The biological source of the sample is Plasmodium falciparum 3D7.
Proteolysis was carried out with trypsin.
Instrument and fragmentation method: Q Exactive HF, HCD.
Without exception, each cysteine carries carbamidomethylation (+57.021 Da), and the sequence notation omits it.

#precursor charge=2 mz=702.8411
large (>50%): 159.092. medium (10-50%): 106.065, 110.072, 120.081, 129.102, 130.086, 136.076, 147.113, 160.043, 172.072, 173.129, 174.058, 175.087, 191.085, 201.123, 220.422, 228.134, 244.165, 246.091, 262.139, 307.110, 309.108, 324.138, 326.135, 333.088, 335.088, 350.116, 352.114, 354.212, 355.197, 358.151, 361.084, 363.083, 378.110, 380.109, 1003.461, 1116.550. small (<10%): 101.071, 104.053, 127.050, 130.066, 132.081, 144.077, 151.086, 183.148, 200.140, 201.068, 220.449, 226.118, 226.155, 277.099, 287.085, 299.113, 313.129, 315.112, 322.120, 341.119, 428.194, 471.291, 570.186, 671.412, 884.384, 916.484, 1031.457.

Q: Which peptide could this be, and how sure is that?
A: NGWMNMSIVQPK (prob. 0.99)

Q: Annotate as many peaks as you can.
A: immonium Q = 101.071, immonium M = 104.053, y1-H2O = 129.102, y1-NH3 = 130.086, a2 = 144.077, y1 = 147.113, immonium W = 159.092, b2 = 172.072, y2-H2O = 226.155, y2 = 244.165, y3-H2O = 354.212, y3-NH3 = 355.197, b3 = 358.151, y4 = 471.291, y6 = 671.412, y8 = 916.484

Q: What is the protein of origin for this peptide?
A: Parasitophorous vacuolar protein 2 (PF3D7_1226900, Q8I5E9), residues 57 to 68.

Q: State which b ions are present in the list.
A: b2 and b3.

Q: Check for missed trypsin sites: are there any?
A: No site was missed.

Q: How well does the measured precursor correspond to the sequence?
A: The error is -0.9 ppm, given a calculated m/z of 702.8418.